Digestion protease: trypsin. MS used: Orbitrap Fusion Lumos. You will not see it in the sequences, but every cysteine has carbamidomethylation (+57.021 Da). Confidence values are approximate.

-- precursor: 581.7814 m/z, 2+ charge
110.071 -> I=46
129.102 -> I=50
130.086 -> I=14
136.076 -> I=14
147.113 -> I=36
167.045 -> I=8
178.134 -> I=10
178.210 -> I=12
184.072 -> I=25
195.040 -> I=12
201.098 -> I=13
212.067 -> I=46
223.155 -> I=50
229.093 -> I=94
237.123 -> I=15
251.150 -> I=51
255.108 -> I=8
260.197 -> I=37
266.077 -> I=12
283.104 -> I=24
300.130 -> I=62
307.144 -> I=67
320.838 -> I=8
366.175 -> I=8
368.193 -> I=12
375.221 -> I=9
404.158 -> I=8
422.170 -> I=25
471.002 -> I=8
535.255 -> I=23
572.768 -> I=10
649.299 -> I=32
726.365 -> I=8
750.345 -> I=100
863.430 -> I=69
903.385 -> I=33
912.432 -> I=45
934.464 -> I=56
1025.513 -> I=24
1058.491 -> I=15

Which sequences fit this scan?
NNALTNLDCK - near certain

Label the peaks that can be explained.
147.113,y1
307.144,y2
422.170,y3
535.255,y4
649.299,y5
750.345,y6
863.430,y7
934.464,y8
229.093,b2
300.130,b3
129.102,y1-H2O
130.086,y1-NH3
404.158,y3-H2O
212.067,b2-NH3
283.104,b3-NH3
201.098,a2

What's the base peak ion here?
The peak at m/z 750.345 belongs to y6, i.e. the last 6 residues (TNLDCK), charge 1+.

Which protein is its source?
Regulator of chromosome condensation, RCC1 (Fjoh_1189, A5FKP6), residues 1349 to 1358.

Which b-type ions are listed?
b2 and b3.